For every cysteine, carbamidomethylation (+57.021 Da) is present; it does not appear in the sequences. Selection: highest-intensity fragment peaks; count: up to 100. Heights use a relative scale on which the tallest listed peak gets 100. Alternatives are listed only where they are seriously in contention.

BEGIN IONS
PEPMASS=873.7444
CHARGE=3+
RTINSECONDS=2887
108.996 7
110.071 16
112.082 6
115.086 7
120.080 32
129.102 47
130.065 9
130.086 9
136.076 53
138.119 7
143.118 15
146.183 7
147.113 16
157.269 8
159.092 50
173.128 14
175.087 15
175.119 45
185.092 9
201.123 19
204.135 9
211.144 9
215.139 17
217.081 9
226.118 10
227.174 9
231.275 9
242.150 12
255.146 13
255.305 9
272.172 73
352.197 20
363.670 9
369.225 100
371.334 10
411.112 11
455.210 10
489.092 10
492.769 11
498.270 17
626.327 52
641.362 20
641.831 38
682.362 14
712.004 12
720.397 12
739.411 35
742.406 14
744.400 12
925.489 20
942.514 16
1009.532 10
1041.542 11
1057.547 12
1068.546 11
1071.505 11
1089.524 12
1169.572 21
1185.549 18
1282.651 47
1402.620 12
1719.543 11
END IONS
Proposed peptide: WSDKVMELM[+15.9949]NTVDEWIQEPPR (low, 45%); or WSDKVM[+15.9949]ELMNTVDEWIQEPPR (low, 40%)
The site of the modification is ambiguous.
From protein: Elongation factor Tu (tuf, A0A2G9IHV0); Location: 186-206; Precursor neutral mass: 2618.211 Da
Assignments, assuming the first: 175.119: y1 +R; 272.172: y2 +P; 369.225: y3 +P; 498.270: y4 +E; 626.327: y5 +Q; 739.411: y6 +I; 925.489: y7 +W; 1169.572: y9 +DE; 255.146: y2-NH3; 352.197: y3-NH3; 159.092: W immonium

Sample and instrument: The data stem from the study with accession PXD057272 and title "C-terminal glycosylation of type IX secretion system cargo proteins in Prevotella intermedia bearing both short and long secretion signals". The sample comes from Prevotella intermedia ATCC 25611 = DSM 20706. Sample conditions: strain: ATCC 25611; medium: brain-heart infusion and tryptic soy broth with hemin, vitamin K and cysteine; time: 24 h growth. Cleaved with trypsin. The spectra were recorded on Orbitrap Fusion Lumos.